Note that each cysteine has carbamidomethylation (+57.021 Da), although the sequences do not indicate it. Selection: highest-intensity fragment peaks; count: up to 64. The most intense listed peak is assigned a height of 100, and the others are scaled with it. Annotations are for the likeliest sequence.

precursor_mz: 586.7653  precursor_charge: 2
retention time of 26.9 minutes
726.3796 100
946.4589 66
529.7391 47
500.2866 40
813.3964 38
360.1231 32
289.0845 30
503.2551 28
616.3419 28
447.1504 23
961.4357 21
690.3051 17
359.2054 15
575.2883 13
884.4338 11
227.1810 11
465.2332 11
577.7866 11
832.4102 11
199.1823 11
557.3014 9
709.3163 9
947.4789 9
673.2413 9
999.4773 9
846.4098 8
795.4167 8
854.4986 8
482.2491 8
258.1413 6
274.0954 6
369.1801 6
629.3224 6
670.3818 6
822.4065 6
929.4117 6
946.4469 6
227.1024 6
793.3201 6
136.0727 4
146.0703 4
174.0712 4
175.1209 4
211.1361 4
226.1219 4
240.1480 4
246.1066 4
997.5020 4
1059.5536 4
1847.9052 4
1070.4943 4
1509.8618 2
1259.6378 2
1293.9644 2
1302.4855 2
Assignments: 226.1219 is internal-PQ; 227.1024 is internal-PE; 258.1413 is y2-NH3; 289.0845 is b2; 360.1231 is b3; 447.1504 is b4; 500.2866 is y4; 629.3224 is y5; 673.2413 is b6; 726.3796 is y6; 795.4167 is y7-H2O; 813.3964 is y7; 884.4338 is y8; 999.4773 is y9
Peptide matches: {"(ac)-MDASPEPQQK": "99%"}
Modified residues: acetylation on the N-terminus
Calculated monoisotopic mass: 1171.5179 Da
Intensity explained: 42%
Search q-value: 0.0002

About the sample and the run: Protein digestion was performed with trypsin.